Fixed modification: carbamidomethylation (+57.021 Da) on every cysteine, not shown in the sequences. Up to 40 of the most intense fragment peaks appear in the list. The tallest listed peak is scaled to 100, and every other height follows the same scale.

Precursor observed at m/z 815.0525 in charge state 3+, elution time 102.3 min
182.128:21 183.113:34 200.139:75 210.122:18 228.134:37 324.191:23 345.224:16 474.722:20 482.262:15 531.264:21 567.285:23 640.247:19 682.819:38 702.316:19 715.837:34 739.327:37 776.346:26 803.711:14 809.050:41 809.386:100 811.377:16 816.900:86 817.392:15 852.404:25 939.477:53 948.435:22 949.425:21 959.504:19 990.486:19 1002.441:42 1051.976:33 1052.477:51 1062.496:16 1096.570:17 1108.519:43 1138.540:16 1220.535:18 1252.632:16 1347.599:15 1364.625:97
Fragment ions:
776.35 → y6
1138.54 → y9 +SFK
1364.63 → y11 +PE
682.82 → y11^2
1002.44 → y16^2
1051.98 → y17^2 +V
1108.52 → y18^2 +I
228.13 → b2 +QV
1347.60 → y11-17
210.12 → b2-18
324.19 → b3-17
811.38 → b7-18
948.44 → b8-18
949.43 → b8-17
474.72 → b8-18^2
1062.50 → b9-17
531.26 → b9-18^2
200.14 → a2
809.05 → prec-18^3
809.39 → prec-17^3
1052.48 → y17^2 M+1
Candidate: QVIVNDCHLPESFKEEENQK - 90%
Formula: C104H163N29O37S | Precursor error: -5.3 ppm | Intensity explained: 61% | Backbone bonds with an ion: 6 of 19 | Neutral mass: 2442.136 Da

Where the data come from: Organism: Homo sapiens. Protease used: trypsin. Fragmentation was done with HCD.